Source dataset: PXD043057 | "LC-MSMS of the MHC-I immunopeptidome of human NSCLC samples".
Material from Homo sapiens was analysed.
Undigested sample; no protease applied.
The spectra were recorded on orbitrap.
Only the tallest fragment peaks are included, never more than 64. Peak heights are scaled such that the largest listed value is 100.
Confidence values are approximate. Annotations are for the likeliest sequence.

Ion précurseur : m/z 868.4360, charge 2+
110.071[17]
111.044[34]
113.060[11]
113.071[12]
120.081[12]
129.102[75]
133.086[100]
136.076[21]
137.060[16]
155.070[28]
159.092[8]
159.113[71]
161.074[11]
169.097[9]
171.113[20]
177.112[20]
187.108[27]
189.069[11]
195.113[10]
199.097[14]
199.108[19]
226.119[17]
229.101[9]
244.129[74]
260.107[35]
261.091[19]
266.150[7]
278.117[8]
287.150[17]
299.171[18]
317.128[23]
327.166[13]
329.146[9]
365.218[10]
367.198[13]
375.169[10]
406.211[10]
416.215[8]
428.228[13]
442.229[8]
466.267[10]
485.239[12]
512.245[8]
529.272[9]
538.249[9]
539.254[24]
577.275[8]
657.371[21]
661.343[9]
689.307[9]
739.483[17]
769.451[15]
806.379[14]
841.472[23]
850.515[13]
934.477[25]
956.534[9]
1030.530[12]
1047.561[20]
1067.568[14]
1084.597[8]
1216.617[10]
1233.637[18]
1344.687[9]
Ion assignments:
* 278.117 = y2
* 406.211 = y3
* 577.275 = y5
* 806.379 = y7
* 934.477 = y8
* 1047.561 = y9
* 1233.637 = y10
* 187.108 = b2
* 244.129 = b3
* 375.169 = b4
* 689.307 = b6
* 1216.617 = b11
* 260.107 = y2-H2O
* 261.091 = y2-NH3
* 1030.530 = y9-NH3
* 169.097 = b2-H2O
* 226.119 = b3-H2O
* 159.113 = a2
* 317.128 = GMQ internal
* 428.228 = QWL internal
* 159.092 = imm W
Call: SVGMQWLKTQGNKQM - 99%
Modifications: none | Molecular formula: C74H122N22O22S2 | Calculated mass: 1734.8545 Da | Matched intensity: 37% | Bonds covered: 11 of 14 | Protein: Fibronectin (FN1, P02751) | Position in protein: 317-331